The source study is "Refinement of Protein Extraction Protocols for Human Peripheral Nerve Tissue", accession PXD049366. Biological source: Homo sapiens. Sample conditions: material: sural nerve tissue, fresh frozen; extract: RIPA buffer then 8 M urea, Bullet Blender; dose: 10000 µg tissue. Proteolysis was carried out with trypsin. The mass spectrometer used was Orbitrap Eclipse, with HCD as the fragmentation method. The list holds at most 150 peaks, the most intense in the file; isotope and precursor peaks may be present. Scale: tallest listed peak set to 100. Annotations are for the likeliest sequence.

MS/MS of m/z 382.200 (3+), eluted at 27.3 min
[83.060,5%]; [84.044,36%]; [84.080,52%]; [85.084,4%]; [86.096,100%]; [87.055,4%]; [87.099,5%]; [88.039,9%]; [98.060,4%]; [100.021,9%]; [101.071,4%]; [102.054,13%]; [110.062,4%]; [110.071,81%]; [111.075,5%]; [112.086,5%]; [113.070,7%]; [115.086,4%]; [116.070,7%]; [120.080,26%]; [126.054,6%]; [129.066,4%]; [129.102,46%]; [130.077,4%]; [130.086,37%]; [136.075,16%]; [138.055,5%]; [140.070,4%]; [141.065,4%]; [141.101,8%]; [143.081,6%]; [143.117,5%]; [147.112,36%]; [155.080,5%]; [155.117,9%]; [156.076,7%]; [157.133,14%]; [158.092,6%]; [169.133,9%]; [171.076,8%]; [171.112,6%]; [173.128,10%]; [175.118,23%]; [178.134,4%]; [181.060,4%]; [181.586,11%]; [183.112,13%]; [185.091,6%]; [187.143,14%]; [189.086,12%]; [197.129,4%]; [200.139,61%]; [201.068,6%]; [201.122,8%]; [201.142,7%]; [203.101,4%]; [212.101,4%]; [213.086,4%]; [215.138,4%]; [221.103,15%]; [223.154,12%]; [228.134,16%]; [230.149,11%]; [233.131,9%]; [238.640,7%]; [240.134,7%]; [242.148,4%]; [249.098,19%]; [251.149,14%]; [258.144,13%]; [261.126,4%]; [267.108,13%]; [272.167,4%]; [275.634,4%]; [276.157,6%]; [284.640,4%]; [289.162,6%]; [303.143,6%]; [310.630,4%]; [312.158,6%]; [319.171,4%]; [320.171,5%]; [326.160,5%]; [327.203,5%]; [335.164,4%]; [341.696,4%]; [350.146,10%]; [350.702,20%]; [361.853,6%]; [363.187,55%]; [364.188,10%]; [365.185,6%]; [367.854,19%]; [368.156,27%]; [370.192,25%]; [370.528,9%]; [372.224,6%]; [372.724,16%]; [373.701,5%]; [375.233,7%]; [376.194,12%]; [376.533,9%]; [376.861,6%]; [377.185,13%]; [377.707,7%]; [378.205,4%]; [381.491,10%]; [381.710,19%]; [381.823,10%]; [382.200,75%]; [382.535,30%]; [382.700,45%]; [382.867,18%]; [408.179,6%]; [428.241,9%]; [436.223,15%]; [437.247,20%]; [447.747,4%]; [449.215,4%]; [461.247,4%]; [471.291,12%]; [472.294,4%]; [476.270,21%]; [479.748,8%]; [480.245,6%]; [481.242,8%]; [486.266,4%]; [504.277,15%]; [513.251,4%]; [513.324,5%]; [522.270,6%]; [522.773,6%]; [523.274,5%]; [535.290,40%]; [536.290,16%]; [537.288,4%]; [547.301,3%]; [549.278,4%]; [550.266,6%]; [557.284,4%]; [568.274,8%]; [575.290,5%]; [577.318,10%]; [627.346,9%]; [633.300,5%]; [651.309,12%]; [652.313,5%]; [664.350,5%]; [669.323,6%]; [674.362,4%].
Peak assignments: 147.112 [y1+], 476.270 [y4+], 238.640 [y4++], 577.318 [y5+], 289.162 [y5++], 240.134 [b2+], 568.274 [b5+], 284.640 [b5++], 669.323 [b6+], 335.164 [b6++], 129.102 [y1-H2O+], 130.086 [y1-NH3+], 550.266 [b5-H2O+], 275.634 [b5-H2O++], 651.309 [b6-H2O+], 326.160 [b6-H2O++], 84.044 [a1+], 376.194 [precursor-H2O+++], 382.200 [precursor+++], 84.080 [imm(K-NH3)], 86.096 [imm(L/I)], 101.071 [imm(Q)], 102.054 [imm(E)], 85.084 [imm(K-NH3) M+1], 87.099 [imm(L/I) M+1], 382.535 [precursor+++ M+1], 382.867 [precursor+++ M+2], 652.313 [b6-H2O+ M+1]
Putative peptide: [-17.0265]-QKQEATESLK
Posterior probability: 0.90
Modified residues: cyclisation to pyroglutamate on the N-terminus
Theoretical neutral mass: 1143.5772 Da
Bond coverage: 4 of 9
From protein: A-kinase anchor protein 9 (AKAP9, Q99996)
Measured neutral mass: 1143.578 Da
Order not fixed by the main ion series: Q1-K2, Q3-A5, E7-L9